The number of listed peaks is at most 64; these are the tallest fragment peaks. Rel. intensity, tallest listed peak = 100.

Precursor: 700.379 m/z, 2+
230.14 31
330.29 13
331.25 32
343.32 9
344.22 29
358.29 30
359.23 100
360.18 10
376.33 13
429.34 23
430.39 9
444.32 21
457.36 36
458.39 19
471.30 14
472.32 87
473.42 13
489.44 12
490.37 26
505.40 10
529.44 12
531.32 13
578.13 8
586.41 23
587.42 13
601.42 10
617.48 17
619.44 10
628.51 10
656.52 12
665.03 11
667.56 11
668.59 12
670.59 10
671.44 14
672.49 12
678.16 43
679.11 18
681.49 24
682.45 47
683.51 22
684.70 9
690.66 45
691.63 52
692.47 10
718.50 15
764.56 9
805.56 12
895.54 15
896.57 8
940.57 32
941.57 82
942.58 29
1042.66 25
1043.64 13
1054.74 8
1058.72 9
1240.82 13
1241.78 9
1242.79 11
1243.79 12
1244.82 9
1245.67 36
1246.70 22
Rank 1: [TMT6plex]-QFGGVSYGTVR
Certainty: weak, 60%
Measured neutral mass: 1398.743 Da
Fragment matches: {"330.29": "a1", "358.29": "b1", "505.40": "b2", "601.42": "b4-H2O", "619.44": "b4", "682.45": "y6", "683.51": "y6 M+1", "691.63": "parent-H2O++", "718.50": "b5", "764.56": "y7-NH3", "805.56": "b6", "895.54": "y9", "896.57": "y9 M+1", "1042.66": "y10", "1043.64": "y10 M+1"}

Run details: Species: Synechococcus elongatus PCC 7942 = FACHB-805. The sample: strain: PCC 7942; time: dusk; extract: insoluble pellet fraction. Protease used: trypsin. The mass spectrometer used was Orbitrap Fusion Lumos, with CID as the fragmentation method. Fragment m/z values are accurate only to about 0.5.